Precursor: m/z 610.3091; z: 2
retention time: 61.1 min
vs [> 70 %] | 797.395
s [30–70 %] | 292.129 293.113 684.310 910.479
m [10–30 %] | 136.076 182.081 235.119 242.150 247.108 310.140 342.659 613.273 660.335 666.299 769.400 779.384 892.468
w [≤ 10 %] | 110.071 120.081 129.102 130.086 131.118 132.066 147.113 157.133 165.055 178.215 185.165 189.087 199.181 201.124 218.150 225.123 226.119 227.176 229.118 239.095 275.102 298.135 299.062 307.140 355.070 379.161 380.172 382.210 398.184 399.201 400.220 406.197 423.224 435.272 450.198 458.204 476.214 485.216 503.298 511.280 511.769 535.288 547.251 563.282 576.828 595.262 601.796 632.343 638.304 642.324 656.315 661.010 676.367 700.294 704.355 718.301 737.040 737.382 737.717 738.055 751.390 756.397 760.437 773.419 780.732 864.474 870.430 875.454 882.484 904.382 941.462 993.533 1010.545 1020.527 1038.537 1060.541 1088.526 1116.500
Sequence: HPYSQALIQY
Estimated confidence: confident, 99%
Modified residues: none
Formula: C57H82N14O16
Precursor mass error: +0.3 ppm
Backbone bonds with an ion: 8 of 9
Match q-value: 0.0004
Source protein: Transcription elongation factor SPT6 (SUPT6H, Q7KZ85)
Organism: Homo sapiens
Neutral mass: 1218.604 Da
Fragment assignments: {"110.07": "imm. H", "136.08": "imm. Y", "182.08": "y1", "199.18": "internal-LI-CO", "227.18": "internal-LI", "235.12": "b2", "242.15": "internal-IQ", "292.13": "y2-H2O", "293.11": "y2-NH3", "298.14": "b5-H2O++", "307.14": "b5++", "310.14": "y2", "342.66": "b6++", "379.16": "internal-YSQ", "380.17": "b3-H2O", "398.18": "b3", "399.20": "b7++", "400.22": "internal-SQAL", "406.20": "y3-NH3", "423.22": "y3", "450.20": "internal-YSQA", "476.21": "internal-PYSQ", "485.22": "b4", "547.25": "internal-PYSQA", "595.26": "b5-H2O", "601.80": "p-NH3++", "613.27": "b5", "656.32": "a6", "660.34": "internal-PYSQAL", "666.30": "b6-H2O", "684.31": "b6", "769.40": "a7", "779.38": "b7-H2O", "797.40": "b7", "882.48": "a8", "892.47": "b8-H2O", "910.48": "b8", "1010.55": "a9", "1020.53": "b9-H2O", "1038.54": "b9"}

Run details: Origin (species): Homo sapiens. Sample conditions: extract: HLA-I bound peptides (immunoprecipitation). Digestion protocol: none (no protease). MS/MS on Orbitrap Fusion Lumos, fragmentation by HCD.